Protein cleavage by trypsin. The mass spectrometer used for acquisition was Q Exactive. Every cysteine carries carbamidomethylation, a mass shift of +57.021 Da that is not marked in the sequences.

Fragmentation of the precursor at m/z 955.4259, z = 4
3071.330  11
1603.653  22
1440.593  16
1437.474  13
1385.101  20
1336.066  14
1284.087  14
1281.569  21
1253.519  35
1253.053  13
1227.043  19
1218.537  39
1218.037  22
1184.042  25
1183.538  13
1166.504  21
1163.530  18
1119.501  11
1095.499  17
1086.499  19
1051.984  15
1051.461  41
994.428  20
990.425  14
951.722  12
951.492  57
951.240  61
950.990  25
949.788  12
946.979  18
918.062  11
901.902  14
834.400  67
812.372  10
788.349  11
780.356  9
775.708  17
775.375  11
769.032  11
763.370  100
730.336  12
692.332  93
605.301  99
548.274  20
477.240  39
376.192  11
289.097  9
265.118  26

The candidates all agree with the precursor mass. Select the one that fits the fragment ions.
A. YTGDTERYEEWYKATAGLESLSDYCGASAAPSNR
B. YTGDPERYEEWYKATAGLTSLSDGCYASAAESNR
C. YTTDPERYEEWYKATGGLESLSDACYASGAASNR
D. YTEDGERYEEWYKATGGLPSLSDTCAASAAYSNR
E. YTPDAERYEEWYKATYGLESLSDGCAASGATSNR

E. Matched fragment ions of the b and y series: 4 for A, 4 for B, 2 for C, 2 for D and 17 for E.

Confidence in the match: 99%
Matched peaks: 376.19 [y3]; 477.24 [y4]; 548.27 [y5]; 605.30 [y6]; 692.33 [y7]; 763.37 [y8]; 834.40 [y9]; 994.43 [y10]; 1051.46 [y11]; 1166.50 [y12]; 1253.52 [y13]; 265.12 [b2]; 1440.59 [b11]; 1603.65 [b12]; 901.90 [b14^2]; 1183.54 [b19^2]; 1227.04 [b20^2]; 1218.04 [b20-H2O^2]; 1218.54 [b20-NH3^2]; 289.10 [int(GCA)]; 1184.04 [b19^2 isotope]